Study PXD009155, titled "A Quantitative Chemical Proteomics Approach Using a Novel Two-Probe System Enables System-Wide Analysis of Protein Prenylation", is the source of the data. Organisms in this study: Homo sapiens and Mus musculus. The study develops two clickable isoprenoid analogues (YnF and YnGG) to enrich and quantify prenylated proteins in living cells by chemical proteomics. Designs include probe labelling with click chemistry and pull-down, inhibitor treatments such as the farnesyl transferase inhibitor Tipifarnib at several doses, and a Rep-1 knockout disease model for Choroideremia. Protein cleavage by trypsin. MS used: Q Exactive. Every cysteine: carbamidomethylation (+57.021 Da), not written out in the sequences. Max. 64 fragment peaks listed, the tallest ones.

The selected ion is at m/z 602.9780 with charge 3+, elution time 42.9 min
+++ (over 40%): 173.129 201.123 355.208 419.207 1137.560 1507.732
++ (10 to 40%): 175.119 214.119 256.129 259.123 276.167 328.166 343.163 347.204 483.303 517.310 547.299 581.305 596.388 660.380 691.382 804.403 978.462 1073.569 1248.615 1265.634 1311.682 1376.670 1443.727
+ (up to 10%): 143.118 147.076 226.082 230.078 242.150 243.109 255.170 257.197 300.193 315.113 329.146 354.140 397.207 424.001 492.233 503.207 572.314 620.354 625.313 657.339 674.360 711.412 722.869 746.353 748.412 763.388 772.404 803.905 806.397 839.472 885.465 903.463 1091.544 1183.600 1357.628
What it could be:
#1 SLVNQQSFQDIKPM[+15.9949]R | 90%
#2 SLVNQQSFQDIKP[+15.9949]MR | 5%
PTMs: oxidation on M14 | Elemental formula: C77H127N23O25S | Calculated monoisotopic mass: 1805.9094 Da | Mass error: +1.5 ppm | Intensity explained: 62% | Backbone bonds with an ion: 9 of 14 | Specificity: one end was not made by the enzyme
Fragment ions (best match):
a2: 173.129
y1: 175.119
b2: 201.123
int VN: 214.119
int NQ: 243.109
b3: 300.193
y3-CH4SO: 355.208
b4-NH3: 397.207
y3: 419.207
y4-CH4SO: 483.303
y4: 547.299
y5-CH4SO: 596.388
y5: 660.380
y6-CH4SO: 711.412
y13++: 803.905
y7-CH4SO: 839.472
y7-H2O: 885.465
y7: 903.463
y9-CH4SO: 1073.569
y9: 1137.560
y10-NH3: 1248.615
y10: 1265.634
y11-NH3: 1376.670
y12-CH4SO: 1443.727
y12: 1507.732